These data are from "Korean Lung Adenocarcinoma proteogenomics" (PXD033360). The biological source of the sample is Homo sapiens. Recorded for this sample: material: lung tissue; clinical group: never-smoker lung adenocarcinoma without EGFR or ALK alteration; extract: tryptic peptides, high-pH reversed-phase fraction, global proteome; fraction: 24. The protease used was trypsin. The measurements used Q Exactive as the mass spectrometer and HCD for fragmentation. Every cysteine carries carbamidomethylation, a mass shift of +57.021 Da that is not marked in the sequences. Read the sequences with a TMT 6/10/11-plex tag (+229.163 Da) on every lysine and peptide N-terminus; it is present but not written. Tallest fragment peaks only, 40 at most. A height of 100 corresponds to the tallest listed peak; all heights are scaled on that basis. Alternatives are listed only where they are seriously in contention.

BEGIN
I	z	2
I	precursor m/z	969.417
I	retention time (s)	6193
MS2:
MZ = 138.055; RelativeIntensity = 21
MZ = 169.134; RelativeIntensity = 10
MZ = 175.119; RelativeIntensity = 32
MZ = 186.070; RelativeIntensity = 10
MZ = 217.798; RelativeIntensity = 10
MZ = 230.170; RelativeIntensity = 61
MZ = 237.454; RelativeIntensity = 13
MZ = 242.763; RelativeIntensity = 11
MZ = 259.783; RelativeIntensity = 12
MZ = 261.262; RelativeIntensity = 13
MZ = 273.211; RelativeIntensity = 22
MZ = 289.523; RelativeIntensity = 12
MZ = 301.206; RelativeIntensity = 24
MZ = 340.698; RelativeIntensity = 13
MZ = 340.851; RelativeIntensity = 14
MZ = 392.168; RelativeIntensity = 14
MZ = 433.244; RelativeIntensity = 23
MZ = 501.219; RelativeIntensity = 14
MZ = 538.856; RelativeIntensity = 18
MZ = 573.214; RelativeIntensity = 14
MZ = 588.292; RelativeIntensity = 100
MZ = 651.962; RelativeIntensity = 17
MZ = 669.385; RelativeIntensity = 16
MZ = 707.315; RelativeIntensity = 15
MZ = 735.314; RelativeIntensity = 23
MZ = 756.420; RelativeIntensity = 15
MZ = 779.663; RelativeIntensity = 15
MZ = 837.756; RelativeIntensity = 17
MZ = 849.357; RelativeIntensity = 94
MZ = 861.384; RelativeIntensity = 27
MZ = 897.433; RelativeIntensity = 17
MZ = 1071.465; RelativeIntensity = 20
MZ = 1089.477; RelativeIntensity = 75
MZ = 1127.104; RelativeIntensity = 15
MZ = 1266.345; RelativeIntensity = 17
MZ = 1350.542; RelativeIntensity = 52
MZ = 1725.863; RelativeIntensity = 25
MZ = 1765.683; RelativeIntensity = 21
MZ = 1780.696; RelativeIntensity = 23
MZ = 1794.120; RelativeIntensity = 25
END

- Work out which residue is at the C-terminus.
  Residue: arginine (R).

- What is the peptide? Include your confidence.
  ACNCNPMGSEPVGCR (confidence 99%)

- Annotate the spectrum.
  175.119 = y1+, 230.170 = intact tag, 273.211 = a1+, 301.206 = b1+, 392.168 = y3+, 433.244 = a2+, 588.292 = y5+, 707.315 = a4+, 735.314 = b4+, 849.357 = b5+, 861.384 = y8+, 1071.465 = y10-H2O+, 1089.477 = y10+, 1350.542 = b10+

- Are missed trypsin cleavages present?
  None were missed.